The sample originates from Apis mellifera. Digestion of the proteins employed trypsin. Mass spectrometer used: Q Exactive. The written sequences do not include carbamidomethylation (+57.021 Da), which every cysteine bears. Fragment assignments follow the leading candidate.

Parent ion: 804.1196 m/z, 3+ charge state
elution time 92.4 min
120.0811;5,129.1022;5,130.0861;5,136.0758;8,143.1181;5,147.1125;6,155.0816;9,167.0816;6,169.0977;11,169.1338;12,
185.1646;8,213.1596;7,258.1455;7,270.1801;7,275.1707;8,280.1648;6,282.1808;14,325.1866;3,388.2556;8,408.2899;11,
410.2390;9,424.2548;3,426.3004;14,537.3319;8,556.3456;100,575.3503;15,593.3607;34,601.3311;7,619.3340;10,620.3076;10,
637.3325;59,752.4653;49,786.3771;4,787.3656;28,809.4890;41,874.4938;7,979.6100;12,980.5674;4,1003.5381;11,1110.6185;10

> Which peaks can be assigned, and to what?
y1-H2O: 129.1022
y1-NH3: 130.0861
Y immonium: 136.0758
y1: 147.1125
int(GP): 155.0816
int(PA): 169.0977
a2: 185.1646
b2: 213.1596
y2-NH3: 258.1455
b3: 270.1801
y2: 275.1707
int(PAI): 282.1808
int(GIGP): 325.1866
y3: 388.2556
int(PAIQ): 410.2390
y5: 556.3456
b6-H2O: 601.3311
b6: 619.3340
y7: 752.4653
y8: 809.4890
b9: 874.4938
b10: 1003.5381
y11: 1110.6185

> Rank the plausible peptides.
LVGYSVVGVEPSIMGIGPVPAIQK
Assignment confidence: confident

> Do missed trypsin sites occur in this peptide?
No site was missed.

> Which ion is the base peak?
It is y5 at m/z 556.3456: the last 5 residues (PAIQK), charge 1+.

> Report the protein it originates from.
3-ketoacyl-CoA thiolase, mitochondrial (408291, A0A7M7R2I6), residues 281 to 304.

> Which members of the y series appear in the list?
y1, y2, y3, y5, y7, y8 and y11.